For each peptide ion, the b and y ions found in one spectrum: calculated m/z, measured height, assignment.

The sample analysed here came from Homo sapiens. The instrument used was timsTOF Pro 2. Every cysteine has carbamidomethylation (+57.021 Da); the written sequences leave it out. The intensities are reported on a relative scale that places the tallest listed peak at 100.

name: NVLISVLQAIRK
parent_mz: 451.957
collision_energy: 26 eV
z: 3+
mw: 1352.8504
msms:
  303.214: 23.9  # y2
  308.200: 58.7  # y5^2+
  364.742: 78.4  # y6^2+
  414.277: 44.1  # y7^2+
  416.298: 39.4  # y3
  457.793: 68.6  # y8^2+
  487.335: 52.1  # y4
  514.335: 59.1  # y9^2+
  570.877: 55.4  # y10^2+
  615.394: 62.9  # y5
  620.411: 55.9  # y11^2+
  626.387: 42.3  # b6
  728.478: 30.1  # y6
  827.546: 20.7  # y7
  914.578: 100.0  # y8
  1027.662: 20.2  # y9

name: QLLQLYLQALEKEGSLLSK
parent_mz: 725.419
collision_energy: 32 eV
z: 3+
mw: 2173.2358
msms:
  234.145: 32.7  # y2
  242.150: 29.6  # b2
  355.234: 18.1  # b3
  483.293: 33.4  # b4
  495.777: 23.1  # y9^2+
  587.838: 43.7  # y11^2+
  651.867: 22.1  # y12^2+
  708.409: 25.6  # y13^2+
  721.424: 29.4  # b12^2+
  733.409: 6.0  # y7
  789.940: 38.9  # y14^2+
  814.456: 25.9  # b14^2+
  846.483: 50.2  # y15^2+
  861.504: 20.1  # y8
  910.512: 61.8  # y16^2+
  967.054: 100.0  # y17^2+
  990.547: 22.6  # y9
  1023.596: 26.6  # y18^2+
  1174.668: 12.6  # y11
  1302.726: 20.3  # y12

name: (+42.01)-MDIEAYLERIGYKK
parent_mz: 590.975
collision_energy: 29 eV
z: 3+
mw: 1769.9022
msms:
  438.271: 26.8  # y3
  585.338: 45.5  # y9^2+
  602.249: 36.5  # b5
  608.377: 16.1  # y5
  620.856: 100.0  # y10^2+
  685.377: 41.6  # y11^2+
  741.919: 20.3  # y12^2+
  799.433: 67.4  # y13^2+

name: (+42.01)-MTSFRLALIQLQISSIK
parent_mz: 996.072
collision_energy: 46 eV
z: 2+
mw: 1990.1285
msms:
  547.345: 25.6  # y5
  675.404: 74.5  # y6
  788.488: 11.1  # y7
  849.429: 58.9  # b7
  916.546: 45.6  # y8
  962.513: 94.4  # b8
  1029.630: 100.0  # y9
  1075.597: 73.3  # b9
  1203.655: 51.1  # b10
  1213.751: 51.1  # y11
  1316.740: 44.4  # b11
  1444.798: 12.2  # b12

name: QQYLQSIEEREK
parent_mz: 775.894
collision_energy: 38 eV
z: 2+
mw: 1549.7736
msms:
  257.124: 26.8  # b2
  276.155: 96.0  # y2
  420.188: 73.2  # b3
  432.257: 71.6  # y3
  533.272: 65.3  # b4
  561.299: 49.6  # y4
  661.330: 62.2  # b5
  690.342: 100.0  # y5
  803.426: 50.4  # y6
  890.458: 65.3  # y7
  990.489: 49.6  # b8
  1018.516: 29.1  # y8
  1131.600: 89.7  # y9
  1294.664: 44.9  # y10
  1404.675: 46.5  # b11

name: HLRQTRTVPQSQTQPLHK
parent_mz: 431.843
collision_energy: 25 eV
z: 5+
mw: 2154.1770
msms:
  284.172: 100.0  # y2
  397.256: 26.0  # y3
  407.251: 39.9  # b3
  426.240: 60.4  # y7^2+
  494.309: 42.2  # y4
  496.791: 30.2  # b8^2+
  609.347: 59.4  # b10^2+
  652.863: 42.8  # b11^2+
  716.892: 43.8  # b12^2+
  723.415: 12.3  # y6

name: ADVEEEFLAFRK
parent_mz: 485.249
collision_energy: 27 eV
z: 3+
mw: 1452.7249
msms:
  450.282: 68.3  # y3
  521.319: 74.2  # y4
  584.803: 86.7  # y9^2+
  634.338: 100.0  # y10^2+
  634.404: 65.8  # y5
  654.317: 100.0  # b11^2+
  691.851: 51.7  # y11^2+
  781.472: 66.7  # y6
  910.515: 68.3  # y7
  1039.557: 62.5  # y8
  1168.600: 50.8  # y9

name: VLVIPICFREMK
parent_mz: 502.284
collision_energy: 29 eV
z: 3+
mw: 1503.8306
msms:
  312.228: 100.0  # b3
  540.770: 60.6  # y8^2+
  597.312: 81.9  # y9^2+
  646.846: 58.3  # y10^2+
  710.365: 93.7  # y5
  870.396: 69.3  # y6
  983.480: 85.1  # y7
  1080.533: 67.7  # y8

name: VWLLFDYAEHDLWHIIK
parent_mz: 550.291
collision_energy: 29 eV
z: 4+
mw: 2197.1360
msms:
  399.239: 100.0  # b3
  595.819: 8.9  # y9^2+
  696.419: 82.9  # y5
  712.870: 79.7  # y11^2+
  770.383: 96.7  # y12^2+
  774.419: 71.5  # b6
  843.917: 61.8  # y13^2+
  844.909: 91.1  # b13^2+
  900.459: 67.5  # y14^2+
  924.530: 92.7  # y7
  1061.589: 50.4  # y8

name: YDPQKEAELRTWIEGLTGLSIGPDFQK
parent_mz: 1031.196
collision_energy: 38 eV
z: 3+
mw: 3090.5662
msms:
  504.209: 46.4  # b4
  691.341: 75.8  # y6
  804.425: 51.6  # y7
  815.915: 56.2  # b13^2+
  880.436: 58.2  # b14^2+
  931.488: 69.3  # y17^2+
  961.426: 44.4  # b8
  1016.013: 59.5  # b17^2+
  1061.563: 41.2  # y10
  1074.510: 99.4  # b9
  1101.066: 100.0  # b19^2+
  1230.611: 22.9  # b10
  1461.758: 51.6  # y14

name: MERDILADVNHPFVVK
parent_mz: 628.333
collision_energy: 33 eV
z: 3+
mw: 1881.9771
msms:
  363.719: 64.5  # y6^2+
  379.697: 51.8  # b6^2+
  470.274: 48.7  # y8^2+
  472.729: 88.8  # b8^2+
  492.318: 48.2  # y4
  527.788: 61.4  # y9^2+
  589.371: 55.9  # y5
  645.302: 48.2  # b5
  647.814: 62.5  # b11^2+
  676.390: 100.0  # y12^2+
  696.340: 31.5  # b12^2+
  726.430: 45.2  # y6
  733.904: 68.5  # y13^2+
  758.387: 55.9  # b6
  769.875: 22.8  # b13^2+
  819.409: 58.4  # b14^2+
  829.424: 50.8  # b7
  840.473: 31.0  # y7
  868.943: 49.8  # b15^2+
  939.541: 17.8  # y8
  1054.568: 27.9  # y9
  1125.605: 24.9  # y10
  1157.562: 57.4  # b10
  1294.621: 37.6  # b11

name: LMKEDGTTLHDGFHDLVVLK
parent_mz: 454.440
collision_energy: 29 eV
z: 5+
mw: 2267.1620
msms:
  245.132: 78.2  # b2
  260.197: 65.3  # y2
  359.265: 68.0  # y3
  412.255: 60.5  # y7^2+
  502.269: 42.8  # b4
  617.296: 63.3  # b5
  640.343: 77.5  # y11^2+
  686.445: 58.5  # y6
  775.365: 37.4  # b7
  826.444: 81.6  # y15^2+
  849.383: 100.0  # b15^2+
  876.413: 49.7  # b8

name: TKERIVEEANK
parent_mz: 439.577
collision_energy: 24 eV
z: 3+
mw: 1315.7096
msms:
  428.748: 73.5  # b7^2+
  461.235: 90.1  # y4
  544.291: 91.7  # y9^2+
  590.278: 81.1  # y5
  608.338: 100.0  # y10^2+
  628.378: 94.7  # b5
  689.346: 23.5  # y6
  856.489: 64.4  # b7